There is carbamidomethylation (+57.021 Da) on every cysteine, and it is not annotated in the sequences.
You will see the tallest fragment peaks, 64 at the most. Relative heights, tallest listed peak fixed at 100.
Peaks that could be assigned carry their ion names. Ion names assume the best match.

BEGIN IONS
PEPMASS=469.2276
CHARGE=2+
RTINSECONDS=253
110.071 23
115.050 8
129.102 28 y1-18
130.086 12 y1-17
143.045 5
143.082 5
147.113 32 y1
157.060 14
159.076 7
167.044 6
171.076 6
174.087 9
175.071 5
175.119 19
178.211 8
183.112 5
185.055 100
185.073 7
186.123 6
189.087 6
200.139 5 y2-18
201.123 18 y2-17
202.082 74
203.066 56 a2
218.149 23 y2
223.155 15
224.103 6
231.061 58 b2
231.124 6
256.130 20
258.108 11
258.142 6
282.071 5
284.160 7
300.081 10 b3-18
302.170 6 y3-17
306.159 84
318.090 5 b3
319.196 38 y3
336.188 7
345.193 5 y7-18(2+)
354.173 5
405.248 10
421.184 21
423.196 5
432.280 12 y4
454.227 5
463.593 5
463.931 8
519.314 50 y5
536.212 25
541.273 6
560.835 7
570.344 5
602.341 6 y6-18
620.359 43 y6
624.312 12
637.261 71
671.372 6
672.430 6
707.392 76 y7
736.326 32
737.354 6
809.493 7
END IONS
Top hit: DDSTSLTAK, 0.99
Calculated mass: 936.4400 Da
Mass error: +0.7 ppm
Matched intensity: 40%
Backbone bonds with an ion: 7 of 8
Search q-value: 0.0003
Neutral mass: 936.441 Da
Stretches of unproven order: none

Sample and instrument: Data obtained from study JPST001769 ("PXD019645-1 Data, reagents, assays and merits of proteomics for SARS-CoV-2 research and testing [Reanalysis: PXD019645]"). Proteolytic enzyme: trypsin. What were the spectra measured on? Orbitrap Fusion Lumos.